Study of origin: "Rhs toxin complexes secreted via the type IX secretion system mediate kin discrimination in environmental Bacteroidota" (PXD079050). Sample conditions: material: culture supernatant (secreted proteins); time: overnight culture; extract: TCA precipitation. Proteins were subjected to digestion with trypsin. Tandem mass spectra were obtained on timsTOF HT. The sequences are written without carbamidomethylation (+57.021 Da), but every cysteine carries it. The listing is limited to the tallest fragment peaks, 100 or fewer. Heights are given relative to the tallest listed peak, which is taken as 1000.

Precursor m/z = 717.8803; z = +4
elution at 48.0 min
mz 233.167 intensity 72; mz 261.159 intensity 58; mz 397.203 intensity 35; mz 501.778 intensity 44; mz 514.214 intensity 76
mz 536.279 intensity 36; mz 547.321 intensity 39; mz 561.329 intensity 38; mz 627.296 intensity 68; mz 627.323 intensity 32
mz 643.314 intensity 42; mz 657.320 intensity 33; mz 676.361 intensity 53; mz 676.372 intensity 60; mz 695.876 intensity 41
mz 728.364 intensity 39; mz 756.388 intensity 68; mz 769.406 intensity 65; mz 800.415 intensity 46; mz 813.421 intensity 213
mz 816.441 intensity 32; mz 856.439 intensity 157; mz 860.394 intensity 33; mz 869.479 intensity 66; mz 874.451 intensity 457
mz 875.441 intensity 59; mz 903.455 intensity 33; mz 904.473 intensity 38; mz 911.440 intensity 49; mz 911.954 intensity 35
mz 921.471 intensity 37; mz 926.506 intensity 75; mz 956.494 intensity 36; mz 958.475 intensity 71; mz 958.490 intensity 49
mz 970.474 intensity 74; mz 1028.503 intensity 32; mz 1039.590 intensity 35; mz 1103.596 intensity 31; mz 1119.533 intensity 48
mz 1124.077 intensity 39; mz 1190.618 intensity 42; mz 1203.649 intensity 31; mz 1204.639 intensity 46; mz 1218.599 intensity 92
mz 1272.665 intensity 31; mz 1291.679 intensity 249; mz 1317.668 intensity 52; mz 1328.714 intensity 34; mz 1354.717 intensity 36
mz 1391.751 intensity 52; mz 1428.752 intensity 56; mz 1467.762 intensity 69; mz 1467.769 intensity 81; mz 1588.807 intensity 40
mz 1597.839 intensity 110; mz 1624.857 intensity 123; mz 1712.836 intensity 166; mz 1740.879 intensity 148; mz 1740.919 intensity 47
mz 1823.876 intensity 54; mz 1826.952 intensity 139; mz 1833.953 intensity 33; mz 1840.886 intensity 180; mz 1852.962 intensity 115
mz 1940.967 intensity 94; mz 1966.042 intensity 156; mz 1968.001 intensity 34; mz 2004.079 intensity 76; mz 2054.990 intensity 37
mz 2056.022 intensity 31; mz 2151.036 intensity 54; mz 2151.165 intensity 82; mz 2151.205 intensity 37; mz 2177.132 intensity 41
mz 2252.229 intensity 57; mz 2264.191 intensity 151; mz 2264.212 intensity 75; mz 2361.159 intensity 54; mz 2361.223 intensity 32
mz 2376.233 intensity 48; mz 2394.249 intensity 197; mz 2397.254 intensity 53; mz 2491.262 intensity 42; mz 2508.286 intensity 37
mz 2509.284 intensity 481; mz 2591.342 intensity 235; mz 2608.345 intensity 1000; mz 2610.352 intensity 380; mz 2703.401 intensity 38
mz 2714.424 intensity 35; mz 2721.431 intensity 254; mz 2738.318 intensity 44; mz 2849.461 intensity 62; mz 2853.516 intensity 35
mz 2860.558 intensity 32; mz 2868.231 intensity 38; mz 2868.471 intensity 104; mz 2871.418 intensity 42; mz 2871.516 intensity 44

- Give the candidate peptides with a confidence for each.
  1. FLVDENGKLIDSFVSTTKPTDEAITK: almost certain

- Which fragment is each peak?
  233.167  a(2)
261.159  b(2)
501.778  y(9)^2+
514.214  internal PTDEA
561.329  y(5)
676.361  y(6)
695.876  y(13)^2+
769.406  y(14)^2+
856.439  y(8)-18
874.451  y(8)
903.455  b(8)
1103.596  y(10)
1204.639  y(11)
1291.679  y(12)
1624.857  y(15)
1852.962  y(17)
1966.042  y(18)
2151.165  y(20)
2376.233  y(22)-18
2394.249  y(22)
2491.262  b(23)-17
2508.286  b(23)
2509.284  y(23)
2591.342  y(24)-17
2608.345  y(24)
2703.401  y(25)-18
2721.431  y(25)

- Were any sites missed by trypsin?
  1 in total, after K8.

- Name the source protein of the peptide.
  Glutathione peroxidase (D1631_11380, A0A3M7TFX7), residues 163 to 188 (shared; other genes: 1).